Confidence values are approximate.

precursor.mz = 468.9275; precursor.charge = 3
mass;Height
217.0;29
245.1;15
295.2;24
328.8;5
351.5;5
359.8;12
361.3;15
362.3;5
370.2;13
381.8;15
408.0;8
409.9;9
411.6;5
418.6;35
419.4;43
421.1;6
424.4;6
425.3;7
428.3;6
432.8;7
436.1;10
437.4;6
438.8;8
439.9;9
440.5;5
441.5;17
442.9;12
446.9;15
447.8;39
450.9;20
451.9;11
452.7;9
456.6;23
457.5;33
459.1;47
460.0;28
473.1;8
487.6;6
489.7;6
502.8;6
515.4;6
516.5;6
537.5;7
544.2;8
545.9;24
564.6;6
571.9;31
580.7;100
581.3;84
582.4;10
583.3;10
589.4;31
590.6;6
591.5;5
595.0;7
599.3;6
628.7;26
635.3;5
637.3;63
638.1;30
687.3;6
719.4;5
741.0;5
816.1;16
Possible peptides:
* MLSKQVESAQKR [confident]
Elemental formula: C58H105N19O19S | Precursor mass error: +3.7 ppm | Share of listed intensity explained: 25% | Cleavages seen: 5 of 11 | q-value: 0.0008 | Source protein: Protein translocase subunit SecA (secA, A0A2T5IMH3) | Residues: 576-587
Annotated peaks: 217.0 [a2], 245.1 [b2], 359.8 [y6²⁺], 487.6 [b9²⁺], 580.7 [y10²⁺], 589.4 [y5], 637.3 [y11²⁺], 687.3 [b6], 816.1 [b7]

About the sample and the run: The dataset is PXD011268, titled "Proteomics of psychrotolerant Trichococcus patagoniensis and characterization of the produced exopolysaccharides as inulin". The sample derives from Trichococcus patagoniensis. Conditions of this sample: strain: DSM 18806T; material: cells; treatment: growth at 0 °C; extract: French press lysate, in-gel tryptic digest; fraction: gel slice a. The proteins had been digested by trypsin. The peptide ions were fragmented by CID; the mass spectrometer was LTQ Orbitrap. Fragment masses are of low resolution, good to about 0.5 m/z.